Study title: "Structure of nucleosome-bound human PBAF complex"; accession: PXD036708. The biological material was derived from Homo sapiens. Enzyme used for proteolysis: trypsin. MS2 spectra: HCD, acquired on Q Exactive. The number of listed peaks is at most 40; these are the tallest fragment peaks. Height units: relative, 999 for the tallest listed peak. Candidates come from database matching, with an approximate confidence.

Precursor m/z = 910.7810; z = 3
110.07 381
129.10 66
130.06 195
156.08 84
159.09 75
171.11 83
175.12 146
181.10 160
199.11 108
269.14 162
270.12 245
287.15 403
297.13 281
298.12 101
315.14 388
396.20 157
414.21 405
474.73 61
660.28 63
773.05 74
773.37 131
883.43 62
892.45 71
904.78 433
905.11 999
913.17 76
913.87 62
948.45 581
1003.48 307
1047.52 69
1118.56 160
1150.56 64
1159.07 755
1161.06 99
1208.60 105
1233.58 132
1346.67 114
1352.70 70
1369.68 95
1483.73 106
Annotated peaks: 175.12 (y1+), 948.45 (y8+), 474.73 (y8++), 1047.52 (y9+), 1118.56 (y10+), 1233.58 (y11+), 1346.67 (y12+), 1483.73 (y13+), 1003.48 (y18++), 1159.07 (y21++), 773.05 (y21+++), 1208.60 (y22++), 315.14 (b2+), 414.21 (b3+), 1150.56 (y21-NH3++), 297.13 (b2-H2O+), 298.12 (b2-NH3+), 396.20 (b3-H2O+), 883.43 (b16-NH3++), 287.15 (a2+), 904.78 (prec-H2O+++), 905.11 (prec-NH3+++), 171.11 (internal-AV), 181.10 (internal-PT-H2O), 199.11 (internal-PT), 660.28 (internal-PNSSHH), 110.07 (imm. H), 159.09 (imm. W)
Sequences that fit: {"QWVPTLPNSSHHLDAVPC[Carbamidomethyl]STTINR": 0.90}
PTMs: carbamidomethylation on C18; Elemental formula: C118H184N36O37S; Theoretical neutral mass: 2729.3344 Da; Precursor error: -4.8 ppm; Bond coverage: 10 of 23; Organism: Homo sapiens; Neutral mass: 2729.321 Da; Specificity: one end was not made by the enzyme; Order not shown by the fragments: Q1-W2, P4-L6, P7-H11, P17-N23